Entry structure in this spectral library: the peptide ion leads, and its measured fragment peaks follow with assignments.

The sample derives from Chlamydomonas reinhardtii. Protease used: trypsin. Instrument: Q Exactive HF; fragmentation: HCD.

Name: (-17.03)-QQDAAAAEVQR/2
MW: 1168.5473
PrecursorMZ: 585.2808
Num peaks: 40
159.074 39
175.119 251 y1
184.170 78
192.835 34
201.032 36
212.102 45 a2
212.631 365
221.167 48
227.992 38
228.134 32 VQ internal
229.029 67
229.986 80
240.097 323 b2
258.108 36 DAA internal
272.122 59 AAE internal
284.184 46
286.149 79 y2-NH3
302.770 42
303.178 81 y2
338.098 86 b3-NH3
352.197 128
355.124 999 b3
384.233 36 y3-H2O
398.165 141 a4
402.246 176 y3
409.134 45 b4-NH3
426.161 574 b4
451.193 39
497.200 196 b5
531.287 219 y4
567.218 41
568.235 63 b6
602.324 542 y5
656.340 39 y6-NH3
673.362 964 y6
744.263 45
744.400 606 y7
763.398 32
815.432 111 y8
930.462 88 y9
Match confidence: 0.99

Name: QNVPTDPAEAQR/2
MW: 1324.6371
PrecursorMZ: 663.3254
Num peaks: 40
154.122 76
171.113 135 PT-CO internal
175.119 185 y1
181.096 47 PT-H2O internal
199.108 117 PT internal
212.722 228
244.165 125
258.144 39
280.127 38
296.125 159 PTD-H2O internal
297.155 98
303.175 45 y2
305.159 37
307.964 37
314.134 411 PTD internal
336.177 57 y6^2+
355.195 53
356.197 67
374.212 87 y3
427.159 63
452.247 133
453.253 229
454.219 41
492.740 406 y9^2+
503.254 73 y4
550.305 115
563.293 822
574.289 38 y5
599.349 232
654.314 45 precursor-H2O^2+
656.341 114
669.259 39
671.347 999 y6
786.375 283 y7
787.364 75
810.418 45
887.423 146 y8
897.389 66
898.416 38
984.474 275 y9
Match confidence: 0.99

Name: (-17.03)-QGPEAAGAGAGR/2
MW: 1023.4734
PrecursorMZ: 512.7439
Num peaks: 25
148.962 51
154.122 53
175.118 189 y1
227.101 195
232.140 59 y2
246.155 165
263.905 149
266.111 107 b3
289.952 127
291.954 103
298.140 203 PEA internal
302.746 67
323.117 57
347.201 97
349.919 999
367.930 738
395.153 178 b4
413.267 61
466.191 155 b5
488.258 389 y6
528.309 80
559.293 468 y7
630.328 145 y8
682.476 56
704.674 77
Match confidence: 0.99

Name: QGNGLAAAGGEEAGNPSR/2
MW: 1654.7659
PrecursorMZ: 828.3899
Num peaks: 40
154.122 120
175.118 144 y1
215.101 194
286.138 640
302.738 138
302.774 203
303.173 159
340.123 999 b4-NH3
357.172 145
359.204 369 y3
408.184 200
425.213 334
453.208 764 b5-NH3
456.279 147
524.245 896 b6-NH3
530.264 143 y5
595.281 213 b7-NH3
601.299 173 y6
632.295 230
706.219 153
708.607 101
726.758 98
753.632 109
764.442 324
810.352 112
834.345 393
916.401 334 y9
973.429 994 y10
1002.434 188
1044.465 938 y11
1085.464 291
1103.489 451
1115.513 670 y12
1116.486 262
1130.494 175
1156.504 227
1174.508 315
1186.551 663 y13
1272.449 108
1305.900 113
Match confidence: 0.99